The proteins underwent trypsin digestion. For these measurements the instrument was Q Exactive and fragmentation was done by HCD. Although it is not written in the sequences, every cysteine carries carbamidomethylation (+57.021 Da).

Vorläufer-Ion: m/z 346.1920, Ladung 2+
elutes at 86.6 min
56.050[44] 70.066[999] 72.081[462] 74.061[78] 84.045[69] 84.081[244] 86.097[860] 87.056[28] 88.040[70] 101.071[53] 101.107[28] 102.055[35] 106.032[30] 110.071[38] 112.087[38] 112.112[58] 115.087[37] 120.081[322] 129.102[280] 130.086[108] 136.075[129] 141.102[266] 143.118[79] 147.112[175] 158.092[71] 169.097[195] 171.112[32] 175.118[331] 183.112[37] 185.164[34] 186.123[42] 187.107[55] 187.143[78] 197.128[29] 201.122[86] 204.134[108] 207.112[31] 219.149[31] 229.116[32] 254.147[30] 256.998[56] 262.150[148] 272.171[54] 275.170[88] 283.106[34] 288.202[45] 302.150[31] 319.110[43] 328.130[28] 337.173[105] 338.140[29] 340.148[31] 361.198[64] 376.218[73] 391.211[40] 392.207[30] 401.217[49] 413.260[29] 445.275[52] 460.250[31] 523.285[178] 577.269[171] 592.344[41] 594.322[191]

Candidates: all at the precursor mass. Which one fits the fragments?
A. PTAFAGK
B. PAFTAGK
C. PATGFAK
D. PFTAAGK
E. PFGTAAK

B

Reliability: secure
Ion assignments:
| m/z | ion |
|---|---|
| 147.112 | y1 |
| 204.134 | y2 |
| 275.170 | y3 |
| 376.218 | y4 |
| 523.285 | y5 |
| 594.322 | y6 |
| 169.097 | b2 |
| 129.102 | y1-H2O |
| 130.086 | y1-NH3 |
| 186.123 | y2-H2O |
| 187.107 | y2-NH3 |
| 141.102 | a2 |
| 70.066 | imm(P) |
| 74.061 | imm(T) |
| 84.081 | imm(K-NH3) |
| 101.107 | imm(K) |
| 120.081 | imm(F) |